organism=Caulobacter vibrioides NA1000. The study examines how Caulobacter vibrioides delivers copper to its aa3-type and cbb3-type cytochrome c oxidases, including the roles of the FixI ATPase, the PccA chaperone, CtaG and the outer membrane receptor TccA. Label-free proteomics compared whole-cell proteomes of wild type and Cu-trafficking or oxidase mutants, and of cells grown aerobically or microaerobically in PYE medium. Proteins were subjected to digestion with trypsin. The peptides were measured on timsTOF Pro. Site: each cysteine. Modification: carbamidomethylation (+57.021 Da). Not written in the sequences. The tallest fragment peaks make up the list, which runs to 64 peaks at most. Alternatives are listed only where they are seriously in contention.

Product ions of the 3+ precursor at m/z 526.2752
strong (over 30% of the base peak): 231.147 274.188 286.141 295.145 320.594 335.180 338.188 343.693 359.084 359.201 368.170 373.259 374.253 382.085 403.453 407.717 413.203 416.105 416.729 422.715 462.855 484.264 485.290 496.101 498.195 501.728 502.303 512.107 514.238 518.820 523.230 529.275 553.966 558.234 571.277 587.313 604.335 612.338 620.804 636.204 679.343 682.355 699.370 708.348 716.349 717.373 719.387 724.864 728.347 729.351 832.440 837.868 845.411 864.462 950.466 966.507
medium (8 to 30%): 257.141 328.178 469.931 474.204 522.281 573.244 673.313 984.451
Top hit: KAFHQTFNTEVVR
Match confidence: 0.90
Other possibilities: none found
Elemental formula: C71H109N21O20
Calculated mass: 1575.8158 Da
Error: -7.6 ppm
Intensity explained: 20%
Backbone bonds with an ion: 8 of 12
Protein's organism: Caulobacter vibrioides
Neutral mass: 1575.804 Da
Residues whose order the peaks leave open: A2-H4, N8-T9, V12-R13
Interpreted peaks: 274.19 y(2) | 373.26 y(3) | 502.30 y(4) | 359.20 y(6)++ | 864.46 y(7) | 724.86 y(12)++ | 484.26 b(4) | 612.34 b(5) | 699.37 y(6)-H2O | 716.35 y(12)-NH3++ | 529.28 b(9)-H2O++